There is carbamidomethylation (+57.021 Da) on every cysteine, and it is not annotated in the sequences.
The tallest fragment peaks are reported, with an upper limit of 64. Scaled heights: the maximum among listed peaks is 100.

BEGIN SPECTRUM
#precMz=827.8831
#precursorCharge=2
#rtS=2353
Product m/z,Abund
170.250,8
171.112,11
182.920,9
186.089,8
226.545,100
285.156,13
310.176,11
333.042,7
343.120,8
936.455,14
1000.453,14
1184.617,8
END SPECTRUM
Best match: AVNAGQNPTMM(ox)DVYK
Match confidence: low, 45%
Competing matches: AVNAGQNPTM(ox)MDVYK [low, 45%]
These differ only in where the modification sits.
Protein match: Carbohydrate ABC transporter substrate-binding protein, CUT1 family (SAMN02745226_00049, A0A1M7RR52); Organism: Fervidobacterium gondwanense
Ion assignments (first sequence):
mz,ion
310.176,y2
1000.453,y8
171.112,b2
285.156,b3
936.455,y8-CH4SO

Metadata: The specimen is from Fervidobacterium gondwanense DSM 13020. The peptides come from proteins digested with trypsin. MS instrument: Orbitrap Exploris 480.